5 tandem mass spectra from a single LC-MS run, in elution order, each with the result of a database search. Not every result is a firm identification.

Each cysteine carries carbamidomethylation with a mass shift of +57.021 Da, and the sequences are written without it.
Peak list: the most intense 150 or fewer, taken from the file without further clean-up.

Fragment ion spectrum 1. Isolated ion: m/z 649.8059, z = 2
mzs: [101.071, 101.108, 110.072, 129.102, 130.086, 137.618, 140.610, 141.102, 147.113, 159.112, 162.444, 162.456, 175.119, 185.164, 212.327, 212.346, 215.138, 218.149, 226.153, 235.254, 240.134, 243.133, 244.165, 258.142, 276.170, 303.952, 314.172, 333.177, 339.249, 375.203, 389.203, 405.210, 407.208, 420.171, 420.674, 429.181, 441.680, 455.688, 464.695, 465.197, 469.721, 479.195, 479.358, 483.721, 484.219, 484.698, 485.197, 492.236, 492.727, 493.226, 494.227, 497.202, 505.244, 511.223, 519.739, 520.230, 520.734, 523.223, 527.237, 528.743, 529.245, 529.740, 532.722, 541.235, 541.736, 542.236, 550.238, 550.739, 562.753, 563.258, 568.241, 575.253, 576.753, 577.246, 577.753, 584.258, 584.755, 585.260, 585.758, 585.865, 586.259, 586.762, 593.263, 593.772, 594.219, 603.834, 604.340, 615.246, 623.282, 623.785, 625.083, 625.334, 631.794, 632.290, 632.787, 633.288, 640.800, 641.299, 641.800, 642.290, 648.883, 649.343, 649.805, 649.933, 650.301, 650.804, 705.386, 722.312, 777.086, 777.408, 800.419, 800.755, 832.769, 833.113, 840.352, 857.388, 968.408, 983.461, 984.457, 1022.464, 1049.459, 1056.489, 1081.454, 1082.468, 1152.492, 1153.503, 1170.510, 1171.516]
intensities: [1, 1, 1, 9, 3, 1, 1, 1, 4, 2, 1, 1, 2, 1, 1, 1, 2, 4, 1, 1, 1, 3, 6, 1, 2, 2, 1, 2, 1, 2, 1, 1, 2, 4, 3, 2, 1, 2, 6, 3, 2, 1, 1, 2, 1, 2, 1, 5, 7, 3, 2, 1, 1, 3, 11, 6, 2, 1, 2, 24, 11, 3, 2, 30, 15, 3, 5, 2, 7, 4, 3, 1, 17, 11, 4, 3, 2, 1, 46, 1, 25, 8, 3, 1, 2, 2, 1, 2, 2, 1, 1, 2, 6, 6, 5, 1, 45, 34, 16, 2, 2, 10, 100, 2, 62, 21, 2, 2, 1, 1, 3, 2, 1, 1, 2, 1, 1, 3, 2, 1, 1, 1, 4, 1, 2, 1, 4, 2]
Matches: unidentified

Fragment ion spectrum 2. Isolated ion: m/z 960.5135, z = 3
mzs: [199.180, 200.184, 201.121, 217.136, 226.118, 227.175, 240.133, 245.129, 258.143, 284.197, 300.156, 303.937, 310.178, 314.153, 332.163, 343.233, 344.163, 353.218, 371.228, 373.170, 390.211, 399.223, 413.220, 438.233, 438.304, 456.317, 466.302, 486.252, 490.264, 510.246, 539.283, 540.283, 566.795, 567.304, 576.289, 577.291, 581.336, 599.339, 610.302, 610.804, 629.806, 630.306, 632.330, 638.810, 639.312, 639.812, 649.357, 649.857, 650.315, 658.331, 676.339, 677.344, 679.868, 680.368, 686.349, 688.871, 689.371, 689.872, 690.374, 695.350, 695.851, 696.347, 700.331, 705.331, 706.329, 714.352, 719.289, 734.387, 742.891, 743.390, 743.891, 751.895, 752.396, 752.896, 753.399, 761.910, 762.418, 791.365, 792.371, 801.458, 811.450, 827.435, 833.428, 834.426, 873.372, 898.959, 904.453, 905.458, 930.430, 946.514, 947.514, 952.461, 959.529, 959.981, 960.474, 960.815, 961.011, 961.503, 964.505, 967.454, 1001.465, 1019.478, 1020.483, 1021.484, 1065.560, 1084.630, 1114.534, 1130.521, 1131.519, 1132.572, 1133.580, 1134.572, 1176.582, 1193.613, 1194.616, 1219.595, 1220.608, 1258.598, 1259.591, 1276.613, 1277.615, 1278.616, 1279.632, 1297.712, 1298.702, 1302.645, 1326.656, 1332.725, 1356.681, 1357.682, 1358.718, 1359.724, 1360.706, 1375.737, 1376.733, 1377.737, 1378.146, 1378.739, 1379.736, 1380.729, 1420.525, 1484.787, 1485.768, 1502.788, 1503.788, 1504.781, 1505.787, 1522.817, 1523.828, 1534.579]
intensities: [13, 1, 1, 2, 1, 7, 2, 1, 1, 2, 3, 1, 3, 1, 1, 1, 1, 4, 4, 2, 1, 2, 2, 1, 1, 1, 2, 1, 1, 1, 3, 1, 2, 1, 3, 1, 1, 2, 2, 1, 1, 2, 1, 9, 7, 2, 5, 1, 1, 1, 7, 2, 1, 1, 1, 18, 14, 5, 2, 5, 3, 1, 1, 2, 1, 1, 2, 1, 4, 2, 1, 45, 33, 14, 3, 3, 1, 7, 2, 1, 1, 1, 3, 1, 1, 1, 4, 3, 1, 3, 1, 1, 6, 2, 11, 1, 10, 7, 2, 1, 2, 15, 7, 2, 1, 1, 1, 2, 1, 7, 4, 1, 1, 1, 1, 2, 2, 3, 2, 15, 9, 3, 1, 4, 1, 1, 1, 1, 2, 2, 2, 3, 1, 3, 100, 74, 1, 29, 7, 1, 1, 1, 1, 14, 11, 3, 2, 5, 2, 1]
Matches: no confident match

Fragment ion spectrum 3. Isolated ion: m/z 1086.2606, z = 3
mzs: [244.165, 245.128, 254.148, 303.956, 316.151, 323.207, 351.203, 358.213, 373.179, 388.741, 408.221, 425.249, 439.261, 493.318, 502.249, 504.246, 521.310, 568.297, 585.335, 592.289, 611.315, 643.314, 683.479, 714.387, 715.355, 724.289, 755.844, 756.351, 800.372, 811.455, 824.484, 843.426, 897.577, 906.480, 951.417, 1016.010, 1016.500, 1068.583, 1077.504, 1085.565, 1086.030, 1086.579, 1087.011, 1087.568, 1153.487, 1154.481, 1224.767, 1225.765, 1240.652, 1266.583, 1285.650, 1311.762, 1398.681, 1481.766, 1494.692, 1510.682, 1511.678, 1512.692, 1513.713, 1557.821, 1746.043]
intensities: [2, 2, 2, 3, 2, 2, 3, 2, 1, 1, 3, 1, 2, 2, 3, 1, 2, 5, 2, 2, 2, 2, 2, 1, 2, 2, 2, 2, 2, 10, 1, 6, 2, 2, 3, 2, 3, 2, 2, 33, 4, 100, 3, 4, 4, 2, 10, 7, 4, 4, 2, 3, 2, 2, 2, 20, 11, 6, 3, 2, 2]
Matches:
  KKTIIVDVLDVPGPVGIPFLSDNLTNDSCK with an M+2 precursor	90%
Modified residues: only the fixed ones
Calculated mass: 3253.7268 Da
Species: Mus musculus
Interpreted peaks:
254.148  internal-VPG
316.151  internal-LSD
351.203  internal-VPGP
358.213  internal-IPF
408.221  internal-PGPVG
521.310  internal-PGPVGI
683.479  b6
724.289  y6
755.844  y13²⁺
756.351  y13²⁺ iso1
897.577  b8
951.417  y8
1016.010  y19²⁺
1153.487  y10
1154.481  y10 iso1
1224.767  b11
1225.765  b11 iso1
1266.583  y11
1510.682  y13
1511.678  y13 iso1
1512.692  y13 iso2

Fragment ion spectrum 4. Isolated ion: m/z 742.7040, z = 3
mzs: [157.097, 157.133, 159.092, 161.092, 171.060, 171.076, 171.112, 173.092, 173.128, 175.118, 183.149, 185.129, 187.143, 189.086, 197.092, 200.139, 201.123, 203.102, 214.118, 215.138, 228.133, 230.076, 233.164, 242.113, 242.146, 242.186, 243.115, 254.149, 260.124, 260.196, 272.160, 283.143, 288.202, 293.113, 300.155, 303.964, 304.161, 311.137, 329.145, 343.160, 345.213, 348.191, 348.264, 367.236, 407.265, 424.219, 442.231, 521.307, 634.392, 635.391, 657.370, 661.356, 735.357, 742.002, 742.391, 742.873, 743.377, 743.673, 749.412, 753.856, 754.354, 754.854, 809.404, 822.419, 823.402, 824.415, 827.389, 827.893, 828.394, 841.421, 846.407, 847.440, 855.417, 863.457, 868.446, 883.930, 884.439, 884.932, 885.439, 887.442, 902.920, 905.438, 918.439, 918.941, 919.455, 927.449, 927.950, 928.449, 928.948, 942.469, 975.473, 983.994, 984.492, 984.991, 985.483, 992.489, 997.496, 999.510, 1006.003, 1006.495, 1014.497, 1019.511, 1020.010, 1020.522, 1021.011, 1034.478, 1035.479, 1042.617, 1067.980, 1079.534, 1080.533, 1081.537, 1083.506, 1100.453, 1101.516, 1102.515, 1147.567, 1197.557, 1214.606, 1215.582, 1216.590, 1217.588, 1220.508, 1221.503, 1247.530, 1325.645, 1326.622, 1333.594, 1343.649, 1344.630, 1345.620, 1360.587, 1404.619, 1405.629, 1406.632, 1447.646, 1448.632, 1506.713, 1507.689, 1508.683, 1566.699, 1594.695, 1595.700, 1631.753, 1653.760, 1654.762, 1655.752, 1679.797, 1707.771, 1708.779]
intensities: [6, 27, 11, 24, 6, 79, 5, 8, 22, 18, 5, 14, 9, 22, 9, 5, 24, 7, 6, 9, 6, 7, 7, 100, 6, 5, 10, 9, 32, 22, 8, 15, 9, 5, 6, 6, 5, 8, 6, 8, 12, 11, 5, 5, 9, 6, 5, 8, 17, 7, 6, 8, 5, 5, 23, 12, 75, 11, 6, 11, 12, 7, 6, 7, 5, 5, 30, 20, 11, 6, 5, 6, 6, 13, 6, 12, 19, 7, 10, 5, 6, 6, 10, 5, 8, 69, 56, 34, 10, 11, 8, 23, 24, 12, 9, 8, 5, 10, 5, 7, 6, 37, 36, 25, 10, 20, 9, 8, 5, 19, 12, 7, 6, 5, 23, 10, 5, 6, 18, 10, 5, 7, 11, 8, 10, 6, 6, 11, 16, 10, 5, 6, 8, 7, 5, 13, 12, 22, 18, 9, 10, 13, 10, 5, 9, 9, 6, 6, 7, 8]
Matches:
  STAISLFYELSENDLNFIK, carrying a sodium ion in place of a proton (+21.982 Da) at an undetermined site	90%
Species: Mus musculus
Interpreted peaks:
157.133  internal-AI-CO
161.092  a2
171.076  b2-H2O
173.092  internal-TA
173.128  internal-IS-CO
185.129  internal-AI
189.086  b2
200.139  internal-LN-CO
201.123  internal-IS
228.133  internal-LN
230.076  internal-ND
242.113  b3-H2O
242.186  y2-H2O
243.115  b3-H2O iso1
254.149  internal-AIS-H2O
260.124  b3
260.196  y2
272.160  internal-AIS
283.143  internal-FY-CO
311.137  internal-FY
343.160  internal-NDL
348.191  internal-SLF
407.265  y3
424.219  internal-LFY
442.231  b5-H2O
521.307  y4
634.392  y5
635.391  y5 iso1
749.412  y6
753.856  y12²⁺
754.354  y12²⁺ iso1
754.854  y12²⁺ iso2
827.389  y13²⁺
827.893  y13²⁺ iso1
828.394  y13²⁺ iso2
863.457  y7
883.930  y14²⁺
884.439  y14²⁺ iso1
918.439  y15-H2O²⁺
918.941  y15-H2O²⁺ iso1
927.449  y15²⁺
927.950  y15²⁺ iso1
928.449  y15²⁺ iso2
928.948  y15²⁺ iso3
975.473  y8-NH3
983.994  y16²⁺
984.492  y16²⁺ iso1
984.991  y16²⁺ iso2
992.489  y8
1019.511  y17²⁺
1020.010  y17²⁺ iso1
1034.478  b9
1035.479  b9 iso1
1079.534  y9
1080.533  y9 iso1
1081.537  y9 iso2
1147.567  b10
1325.645  y11-H2O
1326.622  y11-NH3
1343.649  y11
1506.713  y12
1653.760  y13
1654.762  y13 iso1
1655.752  y13 iso2

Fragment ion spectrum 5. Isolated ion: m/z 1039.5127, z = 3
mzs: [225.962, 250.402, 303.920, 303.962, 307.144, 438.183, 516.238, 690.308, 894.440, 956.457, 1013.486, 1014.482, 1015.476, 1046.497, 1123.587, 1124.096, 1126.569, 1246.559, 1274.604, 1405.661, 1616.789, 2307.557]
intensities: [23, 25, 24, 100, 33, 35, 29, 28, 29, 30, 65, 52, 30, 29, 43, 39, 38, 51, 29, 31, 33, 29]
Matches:
  TTVSLEWARPVFDGGMEIIGYIIEMCK with an M+1 precursor	60%
Interpreted peaks:
307.144  y2
438.183  y3
956.457  y7
1013.486  y8
1014.482  y8 iso1
1123.587  b10-H2O
1126.569  y9
1616.789  b15

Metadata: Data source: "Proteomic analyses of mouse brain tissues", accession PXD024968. Species of origin: Mus musculus. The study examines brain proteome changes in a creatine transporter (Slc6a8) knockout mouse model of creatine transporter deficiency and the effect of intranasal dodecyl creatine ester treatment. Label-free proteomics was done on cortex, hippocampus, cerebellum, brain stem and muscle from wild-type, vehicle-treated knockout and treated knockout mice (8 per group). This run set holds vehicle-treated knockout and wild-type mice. The protease here was trypsin. Acquisition: HCD on Q Exactive HF.